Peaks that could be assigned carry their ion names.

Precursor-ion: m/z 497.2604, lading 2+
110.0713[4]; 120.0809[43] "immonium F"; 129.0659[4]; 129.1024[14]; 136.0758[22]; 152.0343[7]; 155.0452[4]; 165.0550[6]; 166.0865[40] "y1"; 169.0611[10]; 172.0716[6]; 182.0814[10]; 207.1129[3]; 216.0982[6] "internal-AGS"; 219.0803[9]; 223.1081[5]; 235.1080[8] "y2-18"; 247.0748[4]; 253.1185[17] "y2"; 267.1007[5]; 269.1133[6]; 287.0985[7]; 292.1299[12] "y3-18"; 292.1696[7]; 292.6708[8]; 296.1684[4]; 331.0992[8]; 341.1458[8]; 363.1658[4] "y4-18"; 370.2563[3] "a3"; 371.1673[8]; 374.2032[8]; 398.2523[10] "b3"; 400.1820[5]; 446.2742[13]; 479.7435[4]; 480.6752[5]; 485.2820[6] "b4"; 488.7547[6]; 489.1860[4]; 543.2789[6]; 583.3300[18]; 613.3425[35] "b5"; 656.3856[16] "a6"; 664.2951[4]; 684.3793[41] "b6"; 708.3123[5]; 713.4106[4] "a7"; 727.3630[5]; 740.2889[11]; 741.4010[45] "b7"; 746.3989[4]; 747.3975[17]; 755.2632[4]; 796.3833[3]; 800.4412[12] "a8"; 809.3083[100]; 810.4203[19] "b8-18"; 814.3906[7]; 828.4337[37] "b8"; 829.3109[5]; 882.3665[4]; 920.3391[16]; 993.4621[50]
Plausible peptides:
#1 RQLSQAGSF: 0.99
Mass error: +2.3 ppm
Intensity explained: 43%
Bond coverage: 6 of 8
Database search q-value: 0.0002
Observed mass: 992.506 Da
Residues the ladder does not order: R1-L3

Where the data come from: This one is from Homo sapiens. Sample conditions: material: primary tumor tissue (colon); clinical group: colorectal adenocarcinoma; extract: HLA class I peptides (W6/32 immunoprecipitation). Digestion: none; peptides measured without protease treatment. Note that the instrument was Orbitrap Ascend.